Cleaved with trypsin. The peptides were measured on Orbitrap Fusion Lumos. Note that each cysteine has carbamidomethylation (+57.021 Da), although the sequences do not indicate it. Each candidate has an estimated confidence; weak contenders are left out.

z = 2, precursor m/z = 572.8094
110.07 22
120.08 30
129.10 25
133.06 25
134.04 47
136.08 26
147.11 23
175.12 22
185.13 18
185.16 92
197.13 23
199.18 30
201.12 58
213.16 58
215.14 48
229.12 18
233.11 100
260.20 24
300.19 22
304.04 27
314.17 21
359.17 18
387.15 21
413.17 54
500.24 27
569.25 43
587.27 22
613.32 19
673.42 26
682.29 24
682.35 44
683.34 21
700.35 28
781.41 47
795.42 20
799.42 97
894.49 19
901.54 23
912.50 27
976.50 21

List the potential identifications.
LVSIGAEEIVD 0.99

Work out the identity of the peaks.
233.11: y2; 799.42: b8; 185.16: a2; 213.16: b2; 134.04: y1; 781.41: b8-H2O; 912.50: b9; 300.19: b3; 387.15: int. GAEE; 894.49: b9-H2O

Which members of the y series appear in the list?
y1 and y2.

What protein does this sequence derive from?
Alpha-actinin-1 (ACTN1, P12814), residues 107 to 117 (not unique: other genes encoding it, 3).

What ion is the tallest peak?
At m/z 233.11: y2, corresponding to the last 2 residues (VD), charge 1+.

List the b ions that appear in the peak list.
b2, b3, b8 and b9.